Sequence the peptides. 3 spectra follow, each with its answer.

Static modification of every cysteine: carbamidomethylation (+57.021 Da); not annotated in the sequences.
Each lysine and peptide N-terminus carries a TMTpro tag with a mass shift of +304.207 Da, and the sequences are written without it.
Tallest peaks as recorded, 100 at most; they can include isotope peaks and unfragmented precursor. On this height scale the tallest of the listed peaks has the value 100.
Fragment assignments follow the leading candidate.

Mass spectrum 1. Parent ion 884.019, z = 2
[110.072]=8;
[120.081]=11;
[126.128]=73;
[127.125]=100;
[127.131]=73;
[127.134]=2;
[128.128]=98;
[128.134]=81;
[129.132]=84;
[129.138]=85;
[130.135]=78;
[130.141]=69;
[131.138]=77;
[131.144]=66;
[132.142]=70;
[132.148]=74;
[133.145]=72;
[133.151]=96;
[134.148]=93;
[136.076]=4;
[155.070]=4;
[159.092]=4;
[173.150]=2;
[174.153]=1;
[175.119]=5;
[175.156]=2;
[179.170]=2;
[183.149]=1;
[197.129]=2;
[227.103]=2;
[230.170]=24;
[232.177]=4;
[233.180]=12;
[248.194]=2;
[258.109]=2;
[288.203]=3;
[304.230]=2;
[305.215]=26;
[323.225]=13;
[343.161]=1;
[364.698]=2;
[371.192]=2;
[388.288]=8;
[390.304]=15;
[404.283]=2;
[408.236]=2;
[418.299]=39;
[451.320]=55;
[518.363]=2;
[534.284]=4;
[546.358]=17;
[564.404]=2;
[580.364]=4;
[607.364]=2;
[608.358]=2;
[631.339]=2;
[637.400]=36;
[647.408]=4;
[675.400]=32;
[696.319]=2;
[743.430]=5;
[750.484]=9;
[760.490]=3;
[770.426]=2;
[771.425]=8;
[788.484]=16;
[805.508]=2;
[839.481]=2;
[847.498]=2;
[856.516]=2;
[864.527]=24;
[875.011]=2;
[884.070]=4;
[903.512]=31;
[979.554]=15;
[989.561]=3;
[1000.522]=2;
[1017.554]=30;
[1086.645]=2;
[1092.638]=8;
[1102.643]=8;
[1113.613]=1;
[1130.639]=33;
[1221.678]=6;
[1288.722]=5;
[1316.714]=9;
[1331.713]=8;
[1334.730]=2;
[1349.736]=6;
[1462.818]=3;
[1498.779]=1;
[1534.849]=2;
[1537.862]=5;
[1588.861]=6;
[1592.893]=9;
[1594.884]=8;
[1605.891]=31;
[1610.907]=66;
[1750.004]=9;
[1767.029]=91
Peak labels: y_1 at 451.320, y_2 at 637.400, y_3 at 750.484, y_4 at 864.527, y_5 at 979.554, y_6 at 1092.638, y_7 at 1221.678, y_8 at 1349.736, b_1 at 418.299, b_2 at 546.358, b_3 at 675.400, b_4 at 788.484, b_5 at 903.512, b_6 at 1017.554, b_7 at 1130.639, b_8 at 1316.714, y_4-NH3 at 847.498, b_6-NH3 at 1000.522, b_7-NH3 at 1113.613, a_1 at 390.304, a_2 at 518.363, a_3 at 647.408, a_4 at 760.490, a_6 at 989.561, a_7 at 1102.643, a_8 at 1288.722, p-H2O++ at 875.011, p at 1767.029, int(QE) at 258.109, int(IDN) at 343.161, int(QEI) at 371.192, imm. W at 159.092, cleaved tag at 305.215, tag reporter at 126.128, tag reporter at 127.125, tag reporter at 127.131, tag reporter at 127.134, tag reporter at 128.128, tag reporter at 128.134, tag reporter at 129.132, tag reporter at 129.138, tag reporter at 130.135, tag reporter at 130.141, tag reporter at 131.138, tag reporter at 131.144, tag reporter at 132.142, tag reporter at 132.148, tag reporter at 133.145, tag reporter at 133.151, tag reporter at 134.148
Candidate: LQEIDNLWK
P(correct): 0.99
Lower-ranked matches: none close
Calculated monoisotopic mass: 1766.0224 Da
Cleavages seen: 8 of 8

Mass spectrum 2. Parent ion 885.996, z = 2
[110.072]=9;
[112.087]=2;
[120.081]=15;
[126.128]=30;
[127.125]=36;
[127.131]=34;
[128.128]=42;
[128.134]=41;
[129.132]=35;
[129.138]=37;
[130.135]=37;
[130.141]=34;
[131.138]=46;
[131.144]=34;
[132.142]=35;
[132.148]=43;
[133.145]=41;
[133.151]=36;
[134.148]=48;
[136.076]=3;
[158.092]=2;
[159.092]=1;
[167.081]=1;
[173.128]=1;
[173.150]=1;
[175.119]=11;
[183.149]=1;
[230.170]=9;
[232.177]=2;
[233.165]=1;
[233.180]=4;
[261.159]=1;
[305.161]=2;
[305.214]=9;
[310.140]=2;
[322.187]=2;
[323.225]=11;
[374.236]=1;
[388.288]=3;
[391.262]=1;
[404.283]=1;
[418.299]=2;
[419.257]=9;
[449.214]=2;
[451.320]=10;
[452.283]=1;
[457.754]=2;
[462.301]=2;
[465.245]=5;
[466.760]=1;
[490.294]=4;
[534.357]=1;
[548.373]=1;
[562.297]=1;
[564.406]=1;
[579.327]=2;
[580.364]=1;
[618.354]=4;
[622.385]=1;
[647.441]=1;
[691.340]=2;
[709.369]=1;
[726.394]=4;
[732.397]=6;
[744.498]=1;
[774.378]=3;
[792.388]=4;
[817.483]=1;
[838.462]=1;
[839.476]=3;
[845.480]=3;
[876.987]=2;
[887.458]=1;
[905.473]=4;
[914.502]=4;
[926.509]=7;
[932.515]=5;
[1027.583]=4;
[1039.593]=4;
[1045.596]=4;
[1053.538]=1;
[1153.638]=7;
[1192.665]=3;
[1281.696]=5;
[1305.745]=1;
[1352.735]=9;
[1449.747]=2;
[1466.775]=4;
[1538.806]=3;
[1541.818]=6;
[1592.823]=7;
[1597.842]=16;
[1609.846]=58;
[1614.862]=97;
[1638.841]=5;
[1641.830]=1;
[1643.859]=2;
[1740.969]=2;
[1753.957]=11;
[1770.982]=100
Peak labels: y_1 at 175.119, y_2 at 322.187, y_5 at 579.327, y_6 at 726.394, y_7 at 839.476, y_8 at 926.509, y_9 at 1039.593, y_10 at 1153.638, y_11 at 1281.696, y_12 at 1352.735, b_1 at 419.257, b_2 at 490.294, b_3 at 618.354, b_4 at 732.397, b_5 at 845.480, b_6 at 932.515, b_7 at 1045.596, b_8 at 1192.665, b_9 at 1305.745, y_1-NH3 at 158.092, y_2-NH3 at 305.161, y_4-NH3 at 449.214, y_5-NH3 at 562.297, y_6-NH3 at 709.369, b_6-H2O at 914.502, b_7-H2O at 1027.583, a_1 at 391.262, a_2 at 462.301, a_5 at 817.483, p-H2O++ at 876.987, p at 1770.982, imm. R-NH3 at 112.087, imm. F at 120.081, cleaved tag at 305.214, tag reporter at 126.128, tag reporter at 127.125, tag reporter at 127.131, tag reporter at 128.128, tag reporter at 128.134, tag reporter at 129.132, tag reporter at 129.138, tag reporter at 130.135, tag reporter at 130.141, tag reporter at 131.138, tag reporter at 131.144, tag reporter at 132.142, tag reporter at 132.148, tag reporter at 133.145, tag reporter at 133.151, tag reporter at 134.148
Candidate: NAQNLSIFLGSFR
P(correct): 0.99
Lower-ranked matches: none close
Calculated monoisotopic mass: 1769.9749 Da
Cleavages seen: 11 of 12

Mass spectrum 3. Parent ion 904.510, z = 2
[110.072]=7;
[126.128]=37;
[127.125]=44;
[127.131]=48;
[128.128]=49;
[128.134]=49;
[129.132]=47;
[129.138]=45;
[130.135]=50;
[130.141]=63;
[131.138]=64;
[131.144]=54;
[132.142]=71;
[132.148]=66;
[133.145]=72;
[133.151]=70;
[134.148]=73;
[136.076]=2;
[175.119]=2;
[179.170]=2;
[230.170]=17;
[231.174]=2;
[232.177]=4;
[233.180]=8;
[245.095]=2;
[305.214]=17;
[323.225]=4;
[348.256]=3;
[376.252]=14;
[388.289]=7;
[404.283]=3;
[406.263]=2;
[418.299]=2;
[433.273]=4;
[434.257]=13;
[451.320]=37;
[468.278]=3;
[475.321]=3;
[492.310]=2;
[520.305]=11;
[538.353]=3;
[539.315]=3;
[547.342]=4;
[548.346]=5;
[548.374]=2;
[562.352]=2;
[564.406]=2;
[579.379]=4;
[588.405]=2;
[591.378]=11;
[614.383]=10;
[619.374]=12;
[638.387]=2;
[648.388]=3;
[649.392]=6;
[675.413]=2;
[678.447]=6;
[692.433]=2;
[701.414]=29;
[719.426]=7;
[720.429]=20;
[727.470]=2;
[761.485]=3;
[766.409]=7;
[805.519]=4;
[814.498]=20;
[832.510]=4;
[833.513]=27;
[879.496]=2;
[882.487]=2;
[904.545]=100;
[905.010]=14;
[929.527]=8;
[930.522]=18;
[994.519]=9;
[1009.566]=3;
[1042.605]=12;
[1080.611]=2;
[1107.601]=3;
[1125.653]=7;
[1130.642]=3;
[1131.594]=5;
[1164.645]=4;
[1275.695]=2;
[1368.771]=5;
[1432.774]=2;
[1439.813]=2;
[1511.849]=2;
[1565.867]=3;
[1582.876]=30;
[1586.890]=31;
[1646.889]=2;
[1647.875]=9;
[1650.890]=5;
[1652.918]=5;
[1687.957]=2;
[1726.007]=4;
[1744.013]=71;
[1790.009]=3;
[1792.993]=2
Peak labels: y_1 at 451.320, y_2 at 614.383, y_3 at 701.414, y_4 at 814.498, y_5 at 929.527, y_6 at 1042.605, y_10 at 1432.774, b_1 at 376.252, b_2 at 433.273, b_3 at 520.305, b_4 at 619.374, b_5 at 766.409, b_6 at 879.496, b_7 at 994.519, b_8 at 1107.601, y_7-CH4SO at 1125.653, y_10-CH4SO at 1368.771, b_7-CH4SO at 930.522, b_9-CH4SO at 1130.642, a_1 at 348.256, a_3 at 492.310, a_4 at 591.378, imm. Y at 136.076, cleaved tag at 305.214, tag reporter at 126.128, tag reporter at 127.125, tag reporter at 127.131, tag reporter at 128.128, tag reporter at 128.134, tag reporter at 129.132, tag reporter at 129.138, tag reporter at 130.135, tag reporter at 130.141, tag reporter at 131.138, tag reporter at 131.144, tag reporter at 132.142, tag reporter at 132.148, tag reporter at 133.145, tag reporter at 133.151, tag reporter at 134.148
Candidate: AGSVM(ox)IDISYK
P(correct): 0.99
Lower-ranked matches: none close
Calculated monoisotopic mass: 1807.0047 Da
Cleavages seen: 10 of 10

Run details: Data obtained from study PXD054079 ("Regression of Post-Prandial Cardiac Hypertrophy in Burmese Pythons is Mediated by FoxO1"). The biological source of the sample is Python bivittatus. Proteolysis: trypsin. For these measurements the instrument was Q Exactive HF-X. Charge deconvolution was applied to those fragments whose charge was readable.